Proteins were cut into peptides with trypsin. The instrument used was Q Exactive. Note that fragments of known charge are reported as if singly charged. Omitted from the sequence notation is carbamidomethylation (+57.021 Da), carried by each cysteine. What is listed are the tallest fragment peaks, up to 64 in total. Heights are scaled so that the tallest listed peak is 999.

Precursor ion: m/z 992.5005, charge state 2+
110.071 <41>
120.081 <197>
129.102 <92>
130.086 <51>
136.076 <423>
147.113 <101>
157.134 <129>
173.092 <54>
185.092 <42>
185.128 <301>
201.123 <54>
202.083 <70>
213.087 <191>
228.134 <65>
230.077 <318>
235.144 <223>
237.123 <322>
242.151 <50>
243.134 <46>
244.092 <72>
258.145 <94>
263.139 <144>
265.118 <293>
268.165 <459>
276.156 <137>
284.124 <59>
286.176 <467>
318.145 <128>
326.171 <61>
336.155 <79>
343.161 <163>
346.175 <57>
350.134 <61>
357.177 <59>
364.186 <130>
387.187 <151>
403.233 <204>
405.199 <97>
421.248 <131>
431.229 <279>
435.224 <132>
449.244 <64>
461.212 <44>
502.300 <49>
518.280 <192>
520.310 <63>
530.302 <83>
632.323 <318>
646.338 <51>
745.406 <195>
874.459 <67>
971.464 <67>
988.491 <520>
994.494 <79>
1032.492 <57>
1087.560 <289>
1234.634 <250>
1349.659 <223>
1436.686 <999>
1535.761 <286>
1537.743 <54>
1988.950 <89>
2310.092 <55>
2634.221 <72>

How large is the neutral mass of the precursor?
Neutral mass: 1982.986 Da; formula: (m/z − 1.00728) × 2.

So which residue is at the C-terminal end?
K, lysine.

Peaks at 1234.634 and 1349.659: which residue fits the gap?
The separation is 115.025, consistent with aspartate (D) at residue mass 115.027.

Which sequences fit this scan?
LATYVSDFVNELNLEEK
Est. probability: 0.99

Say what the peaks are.
1436.69: y12+; 988.49: y8+; 286.18: b3+; 268.17: b3-H2O+; 136.08: imm. Y; 237.12: int TY-CO; 632.32: y5+; 185.13: b2+; 265.12: int TY; 1087.56: y9+; 1535.76: y13+; 431.23: b4-H2O+; 1234.63: y10+; 1349.66: y11+; 235.14: int YV-CO; 120.08: imm. F; 745.41: y6+; 518.28: y4+; 343.16: int VNE; 387.19: y3-H2O+; 263.14: int YV; 276.16: y2+; 435.22: int ATYV; 421.25: a4+; 364.19: int TYV; 157.13: a2+; 318.15: int ATY-H2O; 147.11: y1+; 405.20: y3+; 258.15: y2-H2O+; 129.10: y1-H2O+; 530.30: b5-H2O+; 336.16: int ATY; 244.09: int NE; 971.46: y8-NH3+; 874.46: y7+; 228.13: int LN; 449.24: b4+; 350.13: int SDF; 357.18: int NEL; 346.18: int TYV-H2O; 173.09: int AT; 130.09: y1-NH3+; 243.13: int EL

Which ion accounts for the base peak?
m/z 1436.686 is assigned as y12+, that is, the last 12 residues (SDFVNELNLEEK), charge 1+.

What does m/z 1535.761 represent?
At m/z 1535.761: y13+, corresponding to the last 13 residues (VSDFVNELNLEEK), charge 1+.

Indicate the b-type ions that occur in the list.
b2, b3 and b4.

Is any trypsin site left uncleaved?
The peptide contains none.